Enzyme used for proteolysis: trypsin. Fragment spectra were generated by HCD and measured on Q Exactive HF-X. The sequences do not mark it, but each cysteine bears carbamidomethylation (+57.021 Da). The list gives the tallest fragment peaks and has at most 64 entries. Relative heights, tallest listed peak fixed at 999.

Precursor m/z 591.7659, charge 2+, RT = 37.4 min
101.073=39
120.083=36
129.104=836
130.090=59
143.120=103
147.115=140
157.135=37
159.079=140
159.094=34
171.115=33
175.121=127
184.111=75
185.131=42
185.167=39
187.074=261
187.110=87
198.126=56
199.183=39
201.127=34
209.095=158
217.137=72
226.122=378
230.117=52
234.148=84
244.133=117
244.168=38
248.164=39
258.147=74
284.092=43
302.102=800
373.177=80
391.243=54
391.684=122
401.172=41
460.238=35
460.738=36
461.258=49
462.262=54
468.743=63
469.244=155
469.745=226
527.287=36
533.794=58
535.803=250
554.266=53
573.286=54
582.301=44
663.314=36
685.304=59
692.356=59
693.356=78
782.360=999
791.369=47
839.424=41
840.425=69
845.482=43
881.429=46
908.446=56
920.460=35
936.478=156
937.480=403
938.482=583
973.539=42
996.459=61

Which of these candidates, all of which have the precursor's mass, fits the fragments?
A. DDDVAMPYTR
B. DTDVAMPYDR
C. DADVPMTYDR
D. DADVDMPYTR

C, sequence DADVPMTYDR. Matched ions (b and y): 1 for A, 1 for B, 10 for C and 8 for D.

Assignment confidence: 99%
Matched peaks: 175.121 y1+ | 554.266 y4+ | 685.304 y5+ | 782.360 y6+ | 391.684 y6++ | 881.429 y7+ | 996.459 y8+ | 187.074 b2+ | 302.102 b3+ | 401.172 b4+ | 284.092 b3-H2O+ | 159.079 a2+ | 373.177 a4+